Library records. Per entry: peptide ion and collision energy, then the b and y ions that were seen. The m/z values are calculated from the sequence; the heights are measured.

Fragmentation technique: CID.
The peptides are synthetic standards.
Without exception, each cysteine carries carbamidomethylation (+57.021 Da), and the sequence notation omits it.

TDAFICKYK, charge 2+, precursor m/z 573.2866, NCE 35
217.0819 116 b2
288.1190 129 b3
299.6545 1 y4²⁺
310.1761 63 y2
356.1965 35 y5²⁺
429.7307 56 y6²⁺
435.1874 65 b4
438.2711 33 y3
465.2493 999 y7²⁺
500.2339 3 b8²⁺
522.7628 116 y8²⁺
548.2715 35 b5
598.3018 276 y4
708.3021 15 b6
711.3858 375 y5
836.3971 22 b7
858.4542 211 y6
929.4913 163 y7
999.4604 69 b8
1044.5183 11 y8

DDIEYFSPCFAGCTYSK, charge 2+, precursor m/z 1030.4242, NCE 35
344.1452 8 b3
397.2082 25 y3
473.1878 65 b4
498.2558 39 y4
547.2257 3 y9²⁺
595.7521 13 y10²⁺
636.2512 120 b5
639.2681 18 y11²⁺
658.2865 23 y5
712.8023 11 y12²⁺
715.3079 190 y6
783.3196 232 b6
786.3451 114 y7
794.3340 57 y13²⁺
858.8553 53 y14²⁺
870.3516 334 b7
915.3973 39 y15²⁺
933.4135 70 y8
967.4044 10 b8
1093.4441 30 y9
1127.4351 32 b9
1190.4969 999 y10
1274.5034 50 b10
1277.5289 924 y11
1345.5405 111 b11
1402.5620 21 b12
1424.5973 369 y12
1562.5927 46 b13
1587.6606 174 y13
1663.6404 21 b14
1716.7032 14 y14
1826.7036 59 b15
1913.7357 22 b16

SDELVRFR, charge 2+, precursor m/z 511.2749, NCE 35
175.1190 65 y1
203.0663 29 b2
289.1821 12 y4²⁺
322.1874 59 y2
332.1089 46 b3
345.7241 166 y5²⁺
350.6848 9 b6²⁺
410.2454 999 y6²⁺
424.2191 10 b7²⁺
445.1929 50 b4
467.7589 43 y7²⁺
478.2885 50 y3
544.2613 11 b5
577.3569 31 y4
690.4410 17 y5
700.3624 46 b6
819.4835 25 y6
847.4308 58 b7
934.5105 1 y7

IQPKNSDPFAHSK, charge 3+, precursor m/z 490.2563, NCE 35
147.1128 1 y1
186.1055 1 y3²⁺
234.1448 4 y2
234.1525 4 b4²⁺
242.1499 109 b2
291.1739 28 b5²⁺
295.1583 1 y5²⁺
334.6899 11 b6²⁺
343.6847 164 y6²⁺
371.2037 35 y3
392.2034 33 b7²⁺
401.1981 2 y7²⁺
440.7298 7 b8²⁺
442.2408 14 y4
467.2976 3 b4
514.2640 4 b9²⁺
565.7831 2 y10²⁺
581.3406 103 b5
589.3093 12 y5
614.3094 999 y11²⁺
618.3120 9 b11²⁺
661.8280 5 b12²⁺
668.3726 3 b6
678.3387 8 y12²⁺
686.3621 70 y6
783.3995 62 b7
801.3890 1 y7
880.4523 1 b8
888.4210 1 y8
1002.4639 4 y9
1098.5579 1 b10

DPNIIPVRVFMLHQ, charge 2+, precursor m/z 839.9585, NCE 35
284.1353 23 y2
327.1299 17 b3
397.2194 14 y3
440.2140 48 b4
453.2638 3 b8²⁺
515.2867 2 y8²⁺
528.2599 17 y4
553.2980 43 b5
563.8131 11 y9²⁺
576.3322 5 b10²⁺
620.3552 9 y10²⁺
641.8525 13 b11²⁺
675.3283 18 y5
676.8972 18 y11²⁺
698.3945 16 b12²⁺
733.9186 23 y12²⁺
749.4192 7 b7
766.9240 105 b13²⁺
774.3967 28 y6
782.4451 999 y13²⁺
905.5203 6 b8
930.4978 12 y7
1004.5887 12 b9
1029.5663 5 y8
1126.6190 238 y9
1151.6571 22 b10
1239.7030 64 y10
1282.6976 29 b11
1352.7871 6 y11
1395.7817 90 b12
1466.8301 2 y12
1532.8406 10 b13
1563.8828 1 y13

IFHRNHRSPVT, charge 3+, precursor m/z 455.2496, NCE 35
219.1339 2 y2
261.1598 73 b2
277.6635 7 b4²⁺
316.1867 9 y3
334.6850 11 b5²⁺
348.6930 19 y6²⁺
398.2187 20 b3
403.2144 38 b6²⁺
403.2187 38 y4
405.7145 20 y7²⁺
481.2650 60 b7²⁺
483.7650 101 y8²⁺
524.7810 34 b8²⁺
552.2945 774 y9²⁺
554.3198 6 b4
559.3198 26 y5
573.3074 24 b9²⁺
622.8416 999 b10²⁺
625.8287 246 y10²⁺
668.3627 7 b5
696.3787 7 y6
805.4216 1 b6
810.4217 5 y7

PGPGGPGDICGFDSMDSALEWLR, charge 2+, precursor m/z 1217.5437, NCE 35
366.1772 41 b5
463.2299 38 b6
474.2823 111 y3
520.2514 46 b7
603.3250 64 y4
635.2784 266 b8
661.8059 14 y11²⁺
716.4090 66 y5
735.3401 10 y12²⁺
748.3624 52 b9
763.8508 11 y13²⁺
787.4461 47 y6
874.4781 721 y7
900.4082 11 y15²⁺
908.3931 46 b10
957.9217 9 y16²⁺
965.4146 11 b11
986.4324 11 y17²⁺
989.5051 110 y8
1034.9587 82 y18²⁺
1063.4695 133 y19²⁺
1091.9802 20 y20²⁺
1112.4829 63 b12
1120.5455 61 y9
1140.5066 999 y21²⁺
1169.0173 81 y22²⁺
1207.5776 469 y10
1227.5099 152 b13
1314.5419 16 b14
1322.6045 166 y11
1445.5824 20 b15
1469.6730 83 y12
1526.6945 228 y13
1560.6094 298 b16
1647.6414 8 b17
1686.7251 202 y14
1718.6785 15 b18
1799.8091 382 y15
1831.7626 28 b19
1914.8361 33 y16
1960.8052 56 b20
1971.8575 14 y17

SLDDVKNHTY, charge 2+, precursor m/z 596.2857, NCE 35
182.0812 28 y1
201.1234 111 b2
283.1288 163 y2
316.1503 77 b3
331.6665 5 y5²⁺
381.2007 53 y6²⁺
420.1878 32 y3
431.1772 134 b4
438.7141 68 y7²⁺
455.2249 173 b8²⁺
496.2276 469 y8²⁺
505.7487 999 b9²⁺
530.2457 87 b5
534.2307 92 y4
552.7697 45 y9²⁺
658.3406 10 b6
662.3256 235 y5
761.3940 154 y6
772.3835 43 b7
876.4210 110 y7
909.4424 293 b8
991.4479 211 y8
1010.4902 8 b9
1104.5320 1 y9

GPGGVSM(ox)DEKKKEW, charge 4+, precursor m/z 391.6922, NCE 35
155.0815 38 b2
197.4481 1 y4³⁺
205.0972 12 y1
212.1030 7 b3
231.6210 1 y3²⁺
240.1464 19 y5³⁺
269.1244 15 b4
283.1606 14 y6³⁺
321.5029 4 y7³⁺
334.1397 9 y2
359.7159 107 y5²⁺
368.1781 57 b11³⁺
368.1928 57 b5
370.5147 31 y8³⁺
399.5254 26 y9³⁺
424.2372 20 y6²⁺
432.5482 104 y10³⁺
451.5554 46 y11³⁺
453.8906 15 b13³⁺
455.2249 16 b6
462.2347 8 y3
470.5625 999 y12³⁺
481.7507 78 y7²⁺
487.7160 10 b10²⁺
502.9134 51 y13³⁺
551.7635 6 b11²⁺
555.2684 72 y8²⁺
598.7844 301 y9²⁺
602.2603 2 b7
615.8110 2 b12²⁺
648.3187 48 y10²⁺
676.8294 3 y11²⁺
705.3401 1 y12²⁺
717.2872 8 b8
718.4246 1 y5
846.3298 4 b9
847.4672 2 y6

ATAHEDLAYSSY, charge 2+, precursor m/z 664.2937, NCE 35
244.1292 1 b3
269.1132 230 y2
313.1324 1 b6²⁺
356.1452 286 y3
381.1881 4 b4
405.1931 3 b8²⁺
486.7247 113 b9²⁺
510.2307 11 b5
519.2086 306 y4
530.2407 60 b10²⁺
573.7567 176 b11²⁺
578.2513 3 y10²⁺
590.2457 99 y5
625.2576 25 b6
628.7751 5 y11²⁺
703.3297 25 y6
738.3417 156 b7
809.3788 569 b8
818.3567 4 y7
947.3993 25 y8
972.4421 999 b9
1059.4741 310 b10
1084.4581 4 y9
1146.5062 86 b11
1155.4952 6 y10

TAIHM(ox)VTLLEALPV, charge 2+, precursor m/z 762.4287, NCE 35
215.1390 63 y2
286.1761 1 b3
328.2231 44 y3
399.2602 10 y4
423.2350 2 b4
442.2390 4 b8²⁺
498.7810 11 b9²⁺
528.3028 34 y5
563.3022 66 b10²⁺
570.2704 4 b5
598.8208 528 b11²⁺
619.8443 7 y11²⁺
641.3868 75 y6
655.3629 301 b12²⁺
669.3389 20 b6
676.3864 25 y12²⁺
703.8892 62 b13²⁺
711.9049 11 y13²⁺
754.4709 3 y7
770.3865 7 b7
855.5186 6 y8
883.4706 52 b8
954.5870 6 y9
996.5547 95 b9
1101.6224 1 y10
1125.5973 37 b10
1196.6344 99 b11
1238.6813 1 y11
1309.7184 999 b12
1351.7654 1 y12
1406.7712 1 b13